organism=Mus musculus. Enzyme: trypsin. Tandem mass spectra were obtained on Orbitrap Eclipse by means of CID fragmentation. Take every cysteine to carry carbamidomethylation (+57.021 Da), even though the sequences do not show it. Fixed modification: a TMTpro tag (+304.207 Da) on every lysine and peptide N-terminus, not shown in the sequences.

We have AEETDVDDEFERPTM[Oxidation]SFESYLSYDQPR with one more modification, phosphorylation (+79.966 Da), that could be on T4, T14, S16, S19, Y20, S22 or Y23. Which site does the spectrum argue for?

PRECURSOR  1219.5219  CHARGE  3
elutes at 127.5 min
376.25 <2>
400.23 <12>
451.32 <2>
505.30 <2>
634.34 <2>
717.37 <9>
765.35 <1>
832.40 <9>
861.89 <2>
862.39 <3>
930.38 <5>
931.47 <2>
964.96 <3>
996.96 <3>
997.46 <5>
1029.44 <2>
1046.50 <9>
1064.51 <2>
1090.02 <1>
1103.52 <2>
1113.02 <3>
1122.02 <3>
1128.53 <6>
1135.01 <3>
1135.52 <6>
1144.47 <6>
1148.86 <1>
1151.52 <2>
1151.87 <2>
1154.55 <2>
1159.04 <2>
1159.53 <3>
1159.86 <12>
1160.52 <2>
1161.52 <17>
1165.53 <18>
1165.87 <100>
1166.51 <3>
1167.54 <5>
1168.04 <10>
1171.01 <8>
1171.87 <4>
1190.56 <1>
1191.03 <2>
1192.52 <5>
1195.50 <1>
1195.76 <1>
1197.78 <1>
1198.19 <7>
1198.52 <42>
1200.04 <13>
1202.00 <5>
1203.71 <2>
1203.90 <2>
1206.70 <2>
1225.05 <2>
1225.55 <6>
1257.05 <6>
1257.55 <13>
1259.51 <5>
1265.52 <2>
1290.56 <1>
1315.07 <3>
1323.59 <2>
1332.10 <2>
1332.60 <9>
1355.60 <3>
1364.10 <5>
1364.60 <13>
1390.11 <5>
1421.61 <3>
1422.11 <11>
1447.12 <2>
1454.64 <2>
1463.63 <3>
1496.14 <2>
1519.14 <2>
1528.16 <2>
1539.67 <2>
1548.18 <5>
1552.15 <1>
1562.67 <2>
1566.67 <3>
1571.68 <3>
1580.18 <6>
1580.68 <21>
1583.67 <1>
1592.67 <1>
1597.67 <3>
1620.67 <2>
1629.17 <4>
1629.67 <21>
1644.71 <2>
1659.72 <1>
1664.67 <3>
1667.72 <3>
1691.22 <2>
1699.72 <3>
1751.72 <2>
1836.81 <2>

The site is T4: AEET[Phospho]DVDDEFERPTM[Oxidation]SFESYLSYDQPR. The modification must be on T4, not on T14, to fit b7 at 1144.47, y20^2 at 1257.05 and b8 at 1259.51. Placement on T4 fits b7 at 1144.47, y20^2 at 1257.05 and b8 at 1259.51; placement on S16 does not. Placement on T4 fits y9 at 1128.53, b7 at 1144.47 and y20^2 at 1257.05; placement on S19 does not.

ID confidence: confident
Peaks accounted for: 1161.52 b8-H3PO4; 1257.55 y20^2 isotope; 1364.60 y22^2 isotope; 400.23 y3; 1422.11 y23^2 isotope; 832.40 b5-H3PO4; 1046.50 b7-H3PO4; 717.37 b4-H3PO4; 1198.19 precursor-CH4SO^3; 1257.05 y20^2; 1144.47 b7; 1128.53 y9; 1135.52 y18^2 isotope; 1225.55 y20-CH4SO^2 isotope; 1580.18 b24-H3PO4^2; 1259.51 b8; 1364.10 y22^2; 930.38 b5; 997.46 y16^2 isotope; 1629.17 b24^2; 1421.61 y23^2; 964.96 y16-CH4SO^2; 1135.01 y18^2; 1664.67 b11; 996.96 y16^2; 1566.67 b11-H3PO4; 862.39 b12-H3PO4^2 isotope; 634.34 b3; 1332.10 y22-CH4SO^2; 1225.05 y20-CH4SO^2; 1836.81 y15; 1029.44 b6; 505.30 b2; 1191.03 y19-NH3^2; 861.89 b12-H3PO4^2; 931.47 b6-H3PO4; 376.25 b1; 1151.52 b17-H3PO4^2; 765.35 y6; 1290.56 b9-H3PO4